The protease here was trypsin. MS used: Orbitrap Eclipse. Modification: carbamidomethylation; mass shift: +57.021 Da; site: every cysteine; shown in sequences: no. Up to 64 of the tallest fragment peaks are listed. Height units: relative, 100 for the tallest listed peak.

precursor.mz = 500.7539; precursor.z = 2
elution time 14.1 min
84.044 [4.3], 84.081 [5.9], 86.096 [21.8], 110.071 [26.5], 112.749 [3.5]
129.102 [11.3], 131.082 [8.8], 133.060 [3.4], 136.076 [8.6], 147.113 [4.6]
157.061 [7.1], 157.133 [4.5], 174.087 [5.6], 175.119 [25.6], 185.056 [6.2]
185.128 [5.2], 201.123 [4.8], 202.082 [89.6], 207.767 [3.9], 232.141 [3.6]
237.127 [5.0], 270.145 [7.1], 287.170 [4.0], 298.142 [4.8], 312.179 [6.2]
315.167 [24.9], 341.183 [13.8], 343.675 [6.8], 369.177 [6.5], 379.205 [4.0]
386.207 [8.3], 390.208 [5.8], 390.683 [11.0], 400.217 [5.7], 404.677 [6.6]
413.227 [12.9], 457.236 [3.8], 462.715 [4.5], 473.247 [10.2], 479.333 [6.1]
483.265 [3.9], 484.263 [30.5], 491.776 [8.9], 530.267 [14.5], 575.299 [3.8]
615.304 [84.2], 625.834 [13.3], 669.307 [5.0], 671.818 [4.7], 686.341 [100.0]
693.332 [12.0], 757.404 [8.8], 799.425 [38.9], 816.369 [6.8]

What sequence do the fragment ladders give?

Precursor m/z = 500.7539, charge = 2+, neutral mass = 999.493 Da.

y ions, from the C-terminus, starting at water plus a proton (19.018):
y1 175.119: +156.101 = R
y2 312.179: +137.060 = H
y3 413.227: +101.048 = T
y4 484.263: +71.036 = A
y5 615.304: +131.041 = M
y6 686.341: +71.037 = A
y7 799.425: +113.084 = L/I
Delta mass, final y ion to intact peptide (MH+): 201.08 = a gap that fits N + S (order open)

b series read N-terminus first; origin at a proton (1.007):
b2 202.082: +201.075 = a gap that fits N + S (order open)
b3 315.167: +113.085 = L/I
b4 386.207: +71.040 = A

Combined: [201.075]LAMATHR. These steps give only the mass of each gap. Each L may be isoleucine.

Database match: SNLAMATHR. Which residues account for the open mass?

- SN: calculated 201.075, observed 201.075
Calculated mass 999.492 Da; observed 999.493 Da.

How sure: secure, 99%
Labelled peaks:
175.119  y1
312.179  y2
413.227  y3
484.263  y4
615.304  y5
686.341  y6
343.675  y6^2+
799.425  y7
400.217  y7^2+
457.236  y8^2+
202.082  b2
315.167  b3
386.207  b4
669.307  y6-17
185.056  b2-17
298.142  b3-17
369.177  b4-17
174.087  a2
287.170  a3
157.133  LA-28 internal
185.128  LA internal
86.096  Imm-L/I
110.071  Imm-H